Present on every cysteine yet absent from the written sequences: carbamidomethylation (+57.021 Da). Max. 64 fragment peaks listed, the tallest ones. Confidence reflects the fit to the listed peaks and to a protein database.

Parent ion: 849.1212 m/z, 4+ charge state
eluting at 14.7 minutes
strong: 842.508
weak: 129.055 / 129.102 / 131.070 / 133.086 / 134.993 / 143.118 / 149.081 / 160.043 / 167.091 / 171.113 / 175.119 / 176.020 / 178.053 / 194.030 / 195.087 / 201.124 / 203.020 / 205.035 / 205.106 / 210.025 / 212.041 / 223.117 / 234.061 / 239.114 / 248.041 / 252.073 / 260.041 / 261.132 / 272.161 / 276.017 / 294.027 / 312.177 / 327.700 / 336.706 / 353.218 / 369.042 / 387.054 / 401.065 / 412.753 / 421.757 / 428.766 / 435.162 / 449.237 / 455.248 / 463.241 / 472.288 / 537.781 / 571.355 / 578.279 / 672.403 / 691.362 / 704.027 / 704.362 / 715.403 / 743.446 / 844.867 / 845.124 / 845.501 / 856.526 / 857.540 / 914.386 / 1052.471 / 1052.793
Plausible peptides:
- THTGEKPYECDDCGKTFTQSCSLLEHHR (60%)
Matched peaks:
175.12	y1
239.11	b2
312.18	y2
449.24	y3
578.28	y4
691.36	y5
844.87	p-NH3⁴⁺
845.12	p-NH3⁴⁺ isotope

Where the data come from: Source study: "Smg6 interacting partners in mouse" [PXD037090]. Organism(s): Mus musculus. The sample: material: testis lysate; treatment: immunoprecipitation with anti-SMG6. Protein cleavage by trypsin. The measurements used LTQ Orbitrap Elite as the mass spectrometer and HCD for fragmentation.